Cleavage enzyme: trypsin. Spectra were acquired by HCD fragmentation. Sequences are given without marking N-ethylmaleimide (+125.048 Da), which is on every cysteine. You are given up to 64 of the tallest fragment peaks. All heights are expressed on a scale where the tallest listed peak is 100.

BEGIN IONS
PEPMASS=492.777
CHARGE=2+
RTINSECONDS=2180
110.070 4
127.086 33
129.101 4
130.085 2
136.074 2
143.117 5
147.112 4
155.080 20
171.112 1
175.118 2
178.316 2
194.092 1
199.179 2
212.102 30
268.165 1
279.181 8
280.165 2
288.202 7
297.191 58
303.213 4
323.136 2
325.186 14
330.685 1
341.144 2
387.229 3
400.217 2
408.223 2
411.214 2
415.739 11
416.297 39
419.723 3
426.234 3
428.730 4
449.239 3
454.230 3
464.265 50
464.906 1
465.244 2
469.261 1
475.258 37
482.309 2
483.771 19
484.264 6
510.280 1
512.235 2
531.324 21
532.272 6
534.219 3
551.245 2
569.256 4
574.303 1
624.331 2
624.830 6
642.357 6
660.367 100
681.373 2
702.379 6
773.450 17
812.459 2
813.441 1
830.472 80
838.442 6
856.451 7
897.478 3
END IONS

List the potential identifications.
GPGIEDLRK
Match probability: 99%

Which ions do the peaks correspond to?
127.086	a2
129.101	y1-H2O
130.085	y1-NH3
143.117	int(GI-CO)
147.112	y1
155.080	b2
171.112	int(GI)
194.092	b3-H2O
212.102	b3
268.165	int(PGI)
297.191	a4
303.213	y2
325.186	b4
330.685	y5(2+)
387.229	y6(2+)
411.214	b8-NH3(2+)
415.739	y7(2+)
416.297	y3
419.723	b8(2+)
426.234	a5
454.230	b5
464.265	y8(2+)
483.771	p-H2O(2+)
484.264	p-NH3(2+)
512.235	int(PGIED)
531.324	y4
551.245	b6-H2O
569.256	b6
642.357	y5-H2O
660.367	y5
773.450	y6
812.459	y7-H2O
813.441	y7-NH3
830.472	y7
838.442	b8

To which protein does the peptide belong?
Histone-lysine N-methyltransferase, H3 lysine-79 specific (FGENESH: predicted gene_6.47, A0A0K3CBZ1, Rhodotorula toruloides), residues 488 to 496; it is shared, with other genes numbering 2.